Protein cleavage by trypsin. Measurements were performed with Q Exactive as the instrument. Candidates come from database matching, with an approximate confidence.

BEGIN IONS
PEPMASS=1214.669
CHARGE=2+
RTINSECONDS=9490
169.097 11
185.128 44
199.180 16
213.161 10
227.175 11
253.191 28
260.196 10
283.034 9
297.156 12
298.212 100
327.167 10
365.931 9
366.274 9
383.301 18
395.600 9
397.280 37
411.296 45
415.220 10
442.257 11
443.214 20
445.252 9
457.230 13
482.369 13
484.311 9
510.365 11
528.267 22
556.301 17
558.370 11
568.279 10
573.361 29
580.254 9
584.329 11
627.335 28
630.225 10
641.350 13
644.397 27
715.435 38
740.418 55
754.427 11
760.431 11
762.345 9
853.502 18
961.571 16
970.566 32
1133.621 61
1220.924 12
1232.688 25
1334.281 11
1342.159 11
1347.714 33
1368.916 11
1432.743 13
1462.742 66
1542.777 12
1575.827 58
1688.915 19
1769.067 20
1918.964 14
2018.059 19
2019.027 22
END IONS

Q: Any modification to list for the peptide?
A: No modification to report.

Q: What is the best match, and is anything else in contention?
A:
#1 IAIIVDDIIDDVGDFVAAAEILK	0.99

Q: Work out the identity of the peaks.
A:
m/z 185.128: b2
m/z 199.180: internal II-CO
m/z 213.161: internal IV
m/z 227.175: internal II
m/z 260.196: y2
m/z 298.212: b3
m/z 383.301: a4
m/z 397.280: internal AIIV
m/z 411.296: b4
m/z 443.214: internal IVDD
m/z 457.230: internal DDII
m/z 482.369: a5
m/z 484.311: y4-H2O
m/z 510.365: b5
m/z 573.361: y5
m/z 644.397: y6
m/z 715.435: y7
m/z 740.418: b7
m/z 853.502: b8
m/z 961.571: y9
m/z 1133.621: y11
m/z 1232.688: y12
m/z 1347.714: y13
m/z 1462.742: y14
m/z 1575.827: y15
m/z 1688.915: y16
m/z 1918.964: y18

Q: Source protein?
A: Phosphoribosyl pyrophosphate synthetase associated protein 1 (PRPSAP1, A0A671YLQ3), residues 281 to 303.

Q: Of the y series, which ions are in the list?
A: y2, y5, y6, y7, y9, y11, y12, y13, y14, y15, y16 and y18.